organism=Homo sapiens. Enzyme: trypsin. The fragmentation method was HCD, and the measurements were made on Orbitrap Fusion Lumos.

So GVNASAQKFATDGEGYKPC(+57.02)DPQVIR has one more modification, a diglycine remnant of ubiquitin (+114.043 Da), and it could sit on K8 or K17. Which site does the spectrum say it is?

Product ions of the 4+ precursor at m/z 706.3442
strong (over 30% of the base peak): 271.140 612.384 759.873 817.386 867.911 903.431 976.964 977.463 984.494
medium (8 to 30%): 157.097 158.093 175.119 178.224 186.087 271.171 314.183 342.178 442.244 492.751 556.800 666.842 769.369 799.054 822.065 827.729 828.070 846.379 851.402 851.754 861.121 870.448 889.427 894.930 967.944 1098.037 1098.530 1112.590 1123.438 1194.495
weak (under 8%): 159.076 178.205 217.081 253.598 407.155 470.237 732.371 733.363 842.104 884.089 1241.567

On the basis of y13²⁺ at 759.873, y15²⁺ at 867.911 and y16²⁺ at 903.431, the site that fits is K8, not K17. Modification site K8, peptide GVNASAQK(+114.04)FATDGEGYKPC(+57.02)DPQVIR.

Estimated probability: 0.99
Annotation: 175.119 y1 +R | 612.384 y5 | 984.494 y8 +PC(+57.02)D | 492.751 y8²⁺ | 1112.590 y9 +K | 556.800 y9²⁺ | 666.842 y11²⁺ +GY | 759.873 y13²⁺ +GE | 817.386 y14²⁺ +D | 867.911 y15²⁺ +T | 903.431 y16²⁺ +A | 976.964 y17²⁺ +F | 1098.037 y18²⁺ +K(+114.04) | 827.729 y21³⁺ +SAQ | 889.427 y23³⁺ +NA | 157.097 b2 +GV | 271.140 b3 +N | 342.178 b4 +A | 870.448 b8 | 158.093 y1-NH3 | 314.183 a4 | 159.076 int AS | 186.087 int NA | 217.081 int TD | 407.155 int GEGY | 442.244 int AQK(+114.04) | 828.070 y21³⁺ iso1 | 977.463 y17²⁺ iso1 | 1098.530 y18²⁺ iso1